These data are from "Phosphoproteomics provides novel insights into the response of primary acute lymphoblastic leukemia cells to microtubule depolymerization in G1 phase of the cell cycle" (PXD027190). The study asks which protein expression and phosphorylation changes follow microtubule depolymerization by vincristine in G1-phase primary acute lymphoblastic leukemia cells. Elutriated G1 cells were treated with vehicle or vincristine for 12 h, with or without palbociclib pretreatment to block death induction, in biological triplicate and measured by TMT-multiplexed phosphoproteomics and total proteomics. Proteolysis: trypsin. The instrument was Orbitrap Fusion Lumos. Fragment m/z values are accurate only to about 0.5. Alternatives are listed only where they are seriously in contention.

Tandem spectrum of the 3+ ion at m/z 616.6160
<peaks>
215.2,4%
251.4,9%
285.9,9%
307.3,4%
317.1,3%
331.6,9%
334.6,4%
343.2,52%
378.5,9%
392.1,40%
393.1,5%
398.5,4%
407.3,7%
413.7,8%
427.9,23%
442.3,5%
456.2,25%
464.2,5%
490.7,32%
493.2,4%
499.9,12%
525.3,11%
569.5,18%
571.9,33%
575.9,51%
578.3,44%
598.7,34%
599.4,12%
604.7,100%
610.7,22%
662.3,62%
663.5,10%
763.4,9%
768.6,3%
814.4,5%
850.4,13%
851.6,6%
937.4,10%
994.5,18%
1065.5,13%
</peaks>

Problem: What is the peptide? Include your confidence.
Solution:
1. (tmt)-RDS(ph)DAGSSTPTTSTR: confident, 99%

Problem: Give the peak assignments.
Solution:
  251.4 b2^2
  285.9 b3-H3PO4^2
  331.6 y6^2
  334.6 b3^2
  343.2 b4-H3PO4^2
  378.5 b5-H3PO4^2
  392.1 b4^2
  407.3 b6-H3PO4^2
  427.9 b5^2
  456.2 b6^2
  464.2 y4
  490.7 b7-H2O^2
  499.9 b7^2
  610.7 p-H2O^3
  662.3 y6
  663.5 y6+i
  763.4 y7
  850.4 y8
  851.6 y8+i
  937.4 y9
  994.5 y10
  1065.5 y11